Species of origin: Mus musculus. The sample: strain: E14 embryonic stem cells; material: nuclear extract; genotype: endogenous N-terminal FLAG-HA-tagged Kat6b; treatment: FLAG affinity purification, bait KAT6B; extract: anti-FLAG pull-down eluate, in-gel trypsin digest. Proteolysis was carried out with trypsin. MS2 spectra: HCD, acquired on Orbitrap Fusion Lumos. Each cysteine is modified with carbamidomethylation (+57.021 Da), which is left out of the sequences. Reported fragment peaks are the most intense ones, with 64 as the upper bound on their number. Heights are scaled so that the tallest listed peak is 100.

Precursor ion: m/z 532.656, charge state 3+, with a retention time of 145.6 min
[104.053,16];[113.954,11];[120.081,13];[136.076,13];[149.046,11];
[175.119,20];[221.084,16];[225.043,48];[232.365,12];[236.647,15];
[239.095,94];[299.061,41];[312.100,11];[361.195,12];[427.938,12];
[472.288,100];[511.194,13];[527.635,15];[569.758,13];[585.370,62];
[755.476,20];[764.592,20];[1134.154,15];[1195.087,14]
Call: QLLLELMGILPTVR
How sure: 90%
Modified residues: none; Elemental formula: C73H130N18O19S; From protein: Integrator complex subunit 2 (Ints2, Q80UK8); Residues: 335-348; Protein's organism: Mus musculus; Measured neutral mass: 1594.946 Da; Residues whose order the peaks leave open: Q1-M7, G8-I9, P11-V13
Assignments: 104.053 (imm M); 175.119 (y1+); 236.647 (y4++); 472.288 (y4+); 585.370 (y5+); 755.476 (y7+)